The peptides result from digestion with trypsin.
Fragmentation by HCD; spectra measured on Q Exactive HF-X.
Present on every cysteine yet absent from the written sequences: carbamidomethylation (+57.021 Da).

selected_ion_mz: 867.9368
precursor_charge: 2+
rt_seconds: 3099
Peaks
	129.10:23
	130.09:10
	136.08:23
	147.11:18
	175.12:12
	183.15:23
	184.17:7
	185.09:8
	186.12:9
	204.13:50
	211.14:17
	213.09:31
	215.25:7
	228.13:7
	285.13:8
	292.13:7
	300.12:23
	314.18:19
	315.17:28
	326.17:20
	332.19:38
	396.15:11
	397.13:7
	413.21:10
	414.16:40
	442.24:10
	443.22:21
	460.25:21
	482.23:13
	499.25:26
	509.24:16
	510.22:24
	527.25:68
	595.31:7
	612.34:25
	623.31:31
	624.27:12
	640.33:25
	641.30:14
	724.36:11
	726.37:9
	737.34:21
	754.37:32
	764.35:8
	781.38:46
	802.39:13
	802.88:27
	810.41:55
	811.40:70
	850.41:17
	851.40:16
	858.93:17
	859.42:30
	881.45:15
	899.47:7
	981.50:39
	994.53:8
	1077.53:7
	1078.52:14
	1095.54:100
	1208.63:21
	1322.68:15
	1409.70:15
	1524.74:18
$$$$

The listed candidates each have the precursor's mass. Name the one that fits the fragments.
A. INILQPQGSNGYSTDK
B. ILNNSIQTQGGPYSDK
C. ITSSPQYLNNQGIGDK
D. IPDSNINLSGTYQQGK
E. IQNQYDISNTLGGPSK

Answer: D
b and y ion matches: 5 for A, 3 for B, 2 for C, 20 for D and 2 for E.

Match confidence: 99%
Explained peaks: 129.10 [y1-H2O]; 130.09 [y1-NH3]; 136.08 [imm. Y]; 147.11 [y1]; 183.15 [a2]; 185.09 [internal PD-CO]; 186.12 [y2-H2O]; 204.13 [y2]; 211.14 [b2]; 213.09 [internal PD]; 228.13 [internal NI]; 292.13 [internal YQ]; 300.12 [internal PDS]; 314.18 [y3-H2O]; 315.17 [y3-NH3]; 326.17 [b3]; 332.19 [y3]; 413.21 [b4]; 414.16 [internal PDSN]; 442.24 [y4-H2O]; 443.22 [y4-NH3]; 460.25 [y4]; 499.25 [a5]; 509.24 [b5-H2O]; 510.22 [b5-NH3]; 527.25 [b5]; 612.34 [a6]; 623.31 [y5]; 640.33 [b6]; 724.36 [y6]; 737.34 [b7-NH3]; 754.37 [b7]; 764.35 [y7-NH3]; 781.38 [y7]; 802.39 [y15-H2O++]; 802.88 [y15-NH3++]; 811.40 [y15++]; 858.93 [prec-H2O++]; 859.42 [prec-NH3++]; 981.50 [y9]; 1077.53 [y10-H2O]; 1078.52 [y10-NH3]; 1095.54 [y10]; 1208.63 [y11]; 1322.68 [y12]; 1409.70 [y13]; 1524.74 [y14]